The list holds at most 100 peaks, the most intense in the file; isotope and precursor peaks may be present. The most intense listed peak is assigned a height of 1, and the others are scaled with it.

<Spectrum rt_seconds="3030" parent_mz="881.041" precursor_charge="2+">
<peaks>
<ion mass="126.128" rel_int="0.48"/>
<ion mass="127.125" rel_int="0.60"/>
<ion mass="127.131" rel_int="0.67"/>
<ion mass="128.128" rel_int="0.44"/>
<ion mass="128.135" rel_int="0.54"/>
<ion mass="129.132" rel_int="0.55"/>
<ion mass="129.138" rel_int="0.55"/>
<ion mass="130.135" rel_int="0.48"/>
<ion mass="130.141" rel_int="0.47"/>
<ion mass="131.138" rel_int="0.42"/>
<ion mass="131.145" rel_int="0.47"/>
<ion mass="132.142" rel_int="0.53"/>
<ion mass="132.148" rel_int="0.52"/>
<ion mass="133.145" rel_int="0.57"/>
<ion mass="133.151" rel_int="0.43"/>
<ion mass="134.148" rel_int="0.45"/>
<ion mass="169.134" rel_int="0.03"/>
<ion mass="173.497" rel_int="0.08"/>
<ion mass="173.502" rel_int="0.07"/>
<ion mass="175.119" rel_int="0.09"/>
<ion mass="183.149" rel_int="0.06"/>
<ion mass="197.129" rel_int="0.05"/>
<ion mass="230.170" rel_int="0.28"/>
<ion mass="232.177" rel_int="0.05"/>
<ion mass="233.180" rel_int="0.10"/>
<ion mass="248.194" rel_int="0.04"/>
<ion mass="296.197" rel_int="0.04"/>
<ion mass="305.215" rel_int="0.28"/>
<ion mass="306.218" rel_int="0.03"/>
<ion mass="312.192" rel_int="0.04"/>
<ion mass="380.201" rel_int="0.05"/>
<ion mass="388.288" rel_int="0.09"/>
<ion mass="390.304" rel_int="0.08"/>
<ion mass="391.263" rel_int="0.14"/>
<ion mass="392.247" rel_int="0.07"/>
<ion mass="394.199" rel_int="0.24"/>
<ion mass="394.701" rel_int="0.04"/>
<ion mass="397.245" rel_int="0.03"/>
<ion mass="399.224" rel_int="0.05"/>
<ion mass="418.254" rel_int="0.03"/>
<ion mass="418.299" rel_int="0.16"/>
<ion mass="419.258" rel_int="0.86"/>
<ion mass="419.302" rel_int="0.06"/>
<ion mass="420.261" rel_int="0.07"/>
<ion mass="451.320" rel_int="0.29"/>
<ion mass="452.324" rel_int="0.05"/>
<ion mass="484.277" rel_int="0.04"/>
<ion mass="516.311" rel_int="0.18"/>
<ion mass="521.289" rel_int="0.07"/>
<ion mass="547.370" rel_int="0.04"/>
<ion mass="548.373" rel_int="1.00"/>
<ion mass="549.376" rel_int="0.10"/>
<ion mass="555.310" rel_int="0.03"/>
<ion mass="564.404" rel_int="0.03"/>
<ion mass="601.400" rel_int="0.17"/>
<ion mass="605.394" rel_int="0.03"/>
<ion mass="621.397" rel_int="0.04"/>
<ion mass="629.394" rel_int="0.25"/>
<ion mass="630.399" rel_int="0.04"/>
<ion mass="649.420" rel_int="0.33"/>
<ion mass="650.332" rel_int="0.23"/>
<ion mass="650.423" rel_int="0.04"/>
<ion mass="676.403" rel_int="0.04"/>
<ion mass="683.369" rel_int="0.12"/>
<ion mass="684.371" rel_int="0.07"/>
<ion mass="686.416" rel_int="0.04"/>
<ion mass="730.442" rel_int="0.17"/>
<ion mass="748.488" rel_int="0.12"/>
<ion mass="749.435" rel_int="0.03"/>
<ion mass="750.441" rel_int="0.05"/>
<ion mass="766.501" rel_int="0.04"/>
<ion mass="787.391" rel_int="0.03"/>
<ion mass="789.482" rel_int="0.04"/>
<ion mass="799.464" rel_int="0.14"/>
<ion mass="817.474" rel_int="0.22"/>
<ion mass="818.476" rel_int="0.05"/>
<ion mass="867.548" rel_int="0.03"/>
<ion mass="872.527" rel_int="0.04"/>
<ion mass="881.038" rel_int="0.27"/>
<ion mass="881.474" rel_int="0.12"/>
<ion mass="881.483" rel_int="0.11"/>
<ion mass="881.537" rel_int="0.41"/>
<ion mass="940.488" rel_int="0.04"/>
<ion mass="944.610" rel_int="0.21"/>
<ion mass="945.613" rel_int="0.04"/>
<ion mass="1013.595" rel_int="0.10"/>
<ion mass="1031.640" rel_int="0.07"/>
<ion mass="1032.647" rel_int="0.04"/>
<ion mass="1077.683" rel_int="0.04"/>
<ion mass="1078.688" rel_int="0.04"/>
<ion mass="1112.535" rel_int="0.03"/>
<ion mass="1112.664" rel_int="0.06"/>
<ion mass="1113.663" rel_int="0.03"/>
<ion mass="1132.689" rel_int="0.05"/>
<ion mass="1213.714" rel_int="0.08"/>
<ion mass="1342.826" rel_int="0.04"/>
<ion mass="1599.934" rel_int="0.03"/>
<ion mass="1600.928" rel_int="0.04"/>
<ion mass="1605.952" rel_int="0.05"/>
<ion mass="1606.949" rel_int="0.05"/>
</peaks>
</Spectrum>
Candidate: (+304.21)-NPITSPVVTPK(+304.21) (confidence 99%)
Modifications: a TMTpro tag on the N-terminus and a TMTpro tag on K11
Molecular formula: C68[13C]14H139N15[15N]4O22
Share of listed intensity explained: 82%
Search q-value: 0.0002
Protein: 3-hydroxy-3-methylglutaryl-coenzyme A reductase (Hmgcr, P51639)
Residues: 352-362
Order taken from the database: P6-V7
Peak labels: 451.32 y1 +K(+304.21), 548.37 y2 +P, 649.42 y3 +T, 748.49 y4 +V, 944.61 y6 +PV, 1031.64 y7 +S, 1132.69 y8 +T, 1342.83 y10 +PI, 419.26 b1 +(+304.21)-N, 516.31 b2 +P, 629.39 b3 +I, 730.44 b4 +T, 817.47 b5 +S, 1013.60 b7 +PV, 1112.66 b8 +V, 1213.71 b9 +T, 799.46 b5-18, 391.26 a1, 601.40 a3, 789.48 a5, 872.53 prec-17^2, 881.04 prec^2, 169.13 internal-PV-28, 197.13 internal-PV, 296.20 internal-PVV, 312.19 internal-PIT, 397.25 internal-PVVT, 399.22 internal-PITS, 305.22 whole tag, 126.13 reporter, 127.13 reporter, 127.13 reporter, 128.13 reporter, 128.14 reporter, 129.13 reporter, 129.14 reporter, 130.14 reporter, 130.14 reporter, 131.14 reporter, 131.15 reporter, 132.14 reporter, 132.15 reporter, 133.15 reporter, 133.15 reporter, 134.15 reporter, 306.22 whole tag isotope, 420.26 b1 isotope, 452.32 y1 isotope, 549.38 y2 isotope, 630.40 b3 isotope, 650.42 y3 isotope, 818.48 b5 isotope, 881.54 prec^2 isotope, 945.61 y6 isotope, 1032.65 y7 isotope, 1113.66 b8 isotope
Further peaks fit a co-eluting peptide: (+304.21)-TDEHVIDQGDDGDNFYVIER/3 at m/z 881.08, with 175.12 y1, 521.29 b2, 650.33 b3, 787.39 b4, 940.49 y7, 1112.54 y9

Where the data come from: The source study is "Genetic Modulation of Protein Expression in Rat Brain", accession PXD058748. The sample was taken from Rattus norvegicus. The sample: material: whole brain. The protease used was trypsin. Acquisition: HCD on Orbitrap Fusion.